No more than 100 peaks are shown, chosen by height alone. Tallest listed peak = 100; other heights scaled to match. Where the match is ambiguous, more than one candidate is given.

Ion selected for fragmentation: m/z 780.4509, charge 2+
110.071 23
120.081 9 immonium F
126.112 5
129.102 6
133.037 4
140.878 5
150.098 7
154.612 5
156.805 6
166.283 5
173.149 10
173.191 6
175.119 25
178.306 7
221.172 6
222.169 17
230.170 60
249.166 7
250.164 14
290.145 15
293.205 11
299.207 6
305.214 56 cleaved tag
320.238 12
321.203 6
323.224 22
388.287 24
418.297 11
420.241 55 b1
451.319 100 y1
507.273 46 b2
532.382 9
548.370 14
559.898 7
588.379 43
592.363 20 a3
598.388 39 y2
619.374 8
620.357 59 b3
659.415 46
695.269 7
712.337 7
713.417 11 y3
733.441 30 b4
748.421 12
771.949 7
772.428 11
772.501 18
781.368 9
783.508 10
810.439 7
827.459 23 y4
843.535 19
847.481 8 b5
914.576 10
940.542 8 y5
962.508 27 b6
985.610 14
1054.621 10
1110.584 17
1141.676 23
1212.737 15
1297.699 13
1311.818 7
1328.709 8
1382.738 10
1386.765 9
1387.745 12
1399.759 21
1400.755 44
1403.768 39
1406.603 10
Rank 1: [TMTpro]-DSIINDFK[TMTpro]
Certainty: 99%
Alternatives: -
Mods: a TMTpro tag on the N-terminus and a TMTpro tag on K8; Theoretical neutral mass: 1558.8852 Da; Precursor error: +1.3 ppm; Matched intensity: 37%; Backbone bonds with an ion: 7 of 7; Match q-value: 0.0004; Observed mass: 1558.887 Da; Order not shown by the fragments: none

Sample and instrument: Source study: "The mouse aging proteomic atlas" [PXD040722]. The specimen is from Mus musculus. Recorded for this sample: strain: C57BL/6J; genotype: wild type; mixed in run: ages 6, 15, 24 and 30 months. The proteins underwent trypsin digestion. Spectrometer: Orbitrap Fusion Lumos.